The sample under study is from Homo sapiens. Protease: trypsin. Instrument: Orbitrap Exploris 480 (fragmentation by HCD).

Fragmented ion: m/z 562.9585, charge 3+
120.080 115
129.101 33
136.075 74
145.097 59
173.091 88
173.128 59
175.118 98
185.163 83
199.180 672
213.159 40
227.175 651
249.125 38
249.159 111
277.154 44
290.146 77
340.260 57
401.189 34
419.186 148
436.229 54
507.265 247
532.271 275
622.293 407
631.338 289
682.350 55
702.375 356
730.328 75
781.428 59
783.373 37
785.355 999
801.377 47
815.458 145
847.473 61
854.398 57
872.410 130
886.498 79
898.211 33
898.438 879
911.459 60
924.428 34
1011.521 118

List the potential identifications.
#1 TALGSGQDAALAVLEDR [99%]

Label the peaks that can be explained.
y6 702.38 | y5 631.34 | y4 532.27 | y3 419.19 | y7 815.46 | b10 872.41 | y1 175.12 | b2 173.09 | y8 886.50 | y2 290.15 | b8 730.33 | a2 145.10 | b10-H2O 854.40 | b9 801.38

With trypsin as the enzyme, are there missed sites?
The peptide contains none.

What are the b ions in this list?
b2, b8, b9 and b10.

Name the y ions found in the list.
y1, y2, y3, y4, y5, y6, y7 and y8.

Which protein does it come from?
Proteasome subunit beta type-10 (PSMB10, P40306), residues 164 to 180.